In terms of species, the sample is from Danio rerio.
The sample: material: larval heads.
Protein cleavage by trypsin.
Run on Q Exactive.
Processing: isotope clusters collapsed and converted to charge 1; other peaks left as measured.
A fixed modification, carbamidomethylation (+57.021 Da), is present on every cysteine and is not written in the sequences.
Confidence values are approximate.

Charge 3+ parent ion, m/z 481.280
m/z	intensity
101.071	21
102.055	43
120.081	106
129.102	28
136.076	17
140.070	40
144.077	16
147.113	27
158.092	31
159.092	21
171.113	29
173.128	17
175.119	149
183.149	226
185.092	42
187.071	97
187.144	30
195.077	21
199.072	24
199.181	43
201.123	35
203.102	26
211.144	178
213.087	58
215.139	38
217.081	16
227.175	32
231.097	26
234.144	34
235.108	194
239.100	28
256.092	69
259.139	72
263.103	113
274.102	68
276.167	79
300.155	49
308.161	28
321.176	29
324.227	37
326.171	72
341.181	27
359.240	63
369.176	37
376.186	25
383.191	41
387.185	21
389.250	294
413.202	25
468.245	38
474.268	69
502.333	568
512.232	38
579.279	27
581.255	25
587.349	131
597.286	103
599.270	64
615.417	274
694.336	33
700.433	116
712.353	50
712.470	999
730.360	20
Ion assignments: a1 102.06, y1-NH3 158.09, internal LG 171.11, internal SL-CO 173.13, y1 175.12, internal LP-CO 183.15, internal GE 187.07, internal TL-CO 187.14, internal ES-H2O 199.07, internal LI-CO 199.18, internal SL 201.12, a2 203.10, internal LP 211.14, b2-H2O 213.09, internal TL 215.14, internal ES 217.08, internal LI 227.18, b2 231.10, internal GES-H2O 256.09, y2-NH3 259.14, internal GES 274.10, y2 276.17, internal LGE 300.16, internal LPL 324.23, b3-H2O 326.17, b4-H2O 383.19, internal LGES 387.19, y3 389.25, y4 502.33, b5-H2O 512.23, b6-H2O 599.27, y5 615.42, b7-H2O 712.35, y6 712.47, b7 730.36
Putative IDs:
- ETLGESLPLIITR (confidence 99%)
Molecular formula: C64H112N16O21
Calculated monoisotopic mass: 1440.8188 Da
Protein: Heterochromatin protein 1-binding protein 3 (hp1bp3, A0A8M1NV21)
Protein positions: 225-237
Species: Danio rerio
Precursor neutral mass: 1440.818 Da